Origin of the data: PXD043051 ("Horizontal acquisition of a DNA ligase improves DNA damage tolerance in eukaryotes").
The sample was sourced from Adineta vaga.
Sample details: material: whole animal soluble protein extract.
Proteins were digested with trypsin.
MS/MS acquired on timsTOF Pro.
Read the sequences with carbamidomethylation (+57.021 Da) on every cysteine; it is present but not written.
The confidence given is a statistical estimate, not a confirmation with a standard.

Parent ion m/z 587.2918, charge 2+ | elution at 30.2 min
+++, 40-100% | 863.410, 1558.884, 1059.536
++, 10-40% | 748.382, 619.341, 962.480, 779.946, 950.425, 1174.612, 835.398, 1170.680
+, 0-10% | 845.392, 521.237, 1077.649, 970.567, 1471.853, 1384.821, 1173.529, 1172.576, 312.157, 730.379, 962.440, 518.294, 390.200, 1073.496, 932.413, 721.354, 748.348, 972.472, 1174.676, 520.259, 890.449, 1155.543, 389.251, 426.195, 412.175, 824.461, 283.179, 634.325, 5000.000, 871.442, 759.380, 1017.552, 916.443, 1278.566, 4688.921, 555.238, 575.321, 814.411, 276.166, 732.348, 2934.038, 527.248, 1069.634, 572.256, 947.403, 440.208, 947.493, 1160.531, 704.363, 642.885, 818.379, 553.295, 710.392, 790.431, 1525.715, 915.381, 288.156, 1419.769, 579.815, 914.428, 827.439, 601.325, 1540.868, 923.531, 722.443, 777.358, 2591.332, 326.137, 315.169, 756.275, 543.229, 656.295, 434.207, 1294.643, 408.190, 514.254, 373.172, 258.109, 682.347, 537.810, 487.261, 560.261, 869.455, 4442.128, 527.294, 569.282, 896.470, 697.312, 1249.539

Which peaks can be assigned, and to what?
{"y2": 276.166, "PVD internal": 312.157, "y3": 389.251, "b5-H2O": 408.190, "b5": 426.195, "y4": 518.294, "a6": 527.248, "b6": 555.238, "y5-H2O": 601.325, "y5": 619.341, "b7": 656.295, "y6-H2O": 730.379, "y6": 748.382, "y7-H2O": 845.392, "y7": 863.410, "y8": 962.480, "y9": 1059.536}

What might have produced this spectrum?
GGPVDETELTR (confidence 99%)

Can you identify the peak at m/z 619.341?
The ion y5 accounts for m/z 619.341: the last 5 residues (TELTR), charge 1+.